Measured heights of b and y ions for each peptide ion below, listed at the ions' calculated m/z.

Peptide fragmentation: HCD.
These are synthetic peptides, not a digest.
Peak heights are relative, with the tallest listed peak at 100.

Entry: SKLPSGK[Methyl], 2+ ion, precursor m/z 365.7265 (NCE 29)
	515.319|58 <y(5)>
	402.235|100 <y(4)>
	329.218|19 <b(3)>
	322.211|2 <y(6)^2>
	305.182|10 <y(3)>
	218.150|8 <y(2)>
	216.134|27 <b(2)>
	201.621|1 <y(4)^2>
	161.128|4 <y(1)>

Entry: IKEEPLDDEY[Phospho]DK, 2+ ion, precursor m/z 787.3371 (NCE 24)
	1427.561|6 <b(11)>
	1332.488|36 <y(10)>
	1203.445|20 <y(9)>
	1074.403|100 <y(8)>
	940.462|6 <b(8)>
	864.266|7 <y(6)>
	825.435|21 <b(7)>
	749.239|26 <y(5)>
	730.795|33 <y(11)^2>
	710.408|11 <b(6)>
	634.212|7 <y(4)>
	500.271|45 <b(4)>
	371.229|21 <b(3)>
	262.140|6 <y(2)>
	242.186|27 <b(2)>
	147.113|5 <y(1)>

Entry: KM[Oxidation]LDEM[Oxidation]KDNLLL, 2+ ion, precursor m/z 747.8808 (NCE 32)
	1366.659|6 <y(11)>
	1250.576|8 <b(10)>
	1219.624|14 <y(10)>
	1137.491|9 <b(9)>
	1106.540|12 <y(9)>
	1023.449|14 <b(8)>
	991.513|9 <y(8)>
	908.422|12 <b(7)>
	780.327|26 <b(6)>
	715.435|12 <y(6)>
	682.333|58 <b(11)^2>
	633.291|33 <b(5)>
	625.791|100 <b(10)^2>
	610.316|6 <y(10)^2>
	569.249|58 <b(9)^2>
	553.774|6 <y(9)^2>
	512.228|18 <b(8)^2>
	504.249|42 <b(4)>
	389.222|25 <b(3)>
	358.270|2 <y(3)>
	276.138|41 <b(2)>
	245.186|42 <y(2)>
	132.102|6 <y(1)>

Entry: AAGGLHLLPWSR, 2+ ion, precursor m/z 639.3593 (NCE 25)
	1135.637|6 <y(10)>
	1103.600|3 <b(11)>
	1078.616|2 <y(9)>
	1016.568|2 <b(10)>
	908.510|45 <y(7)>
	771.451|55 <y(6)>
	733.436|71 <b(8)>
	658.367|68 <y(5)>
	620.352|46 <b(7)>
	603.841|14 <y(11)^2>
	568.322|49 <y(10)^2>
	545.283|100 <y(4)>
	539.811|13 <y(9)^2>
	511.301|8 <y(8)^2>
	507.267|37 <b(6)>
	454.759|57 <y(7)^2>
	448.230|3 <y(3)>
	370.208|10 <b(5)>
	262.151|3 <y(2)>
	257.124|11 <b(4)>
	200.103|1 <b(3)>
	175.119|9 <y(1)>
	143.081|3 <b(2)>

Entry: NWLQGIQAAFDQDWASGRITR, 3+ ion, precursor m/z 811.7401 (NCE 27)
	1189.607|4 <y(10)>
	1067.045|86 <y(19)^2>
	1010.503|93 <y(18)^2>
	946.474|100 <y(17)^2>
	917.963|15 <y(16)^2>
	861.421|42 <y(15)^2>
	797.392|21 <y(14)^2>
	761.873|12 <y(13)^2>
	726.355|5 <y(12)^2>
	712.378|4 <b(6)>
	652.821|2 <y(11)^2>
	599.294|5 <b(5)>
	595.307|12 <y(10)^2>
	542.272|3 <b(4)>
	473.764|5 <y(8)^2>
	414.214|40 <b(3)>
	301.130|59 <b(2)>
	175.119|6 <y(1)>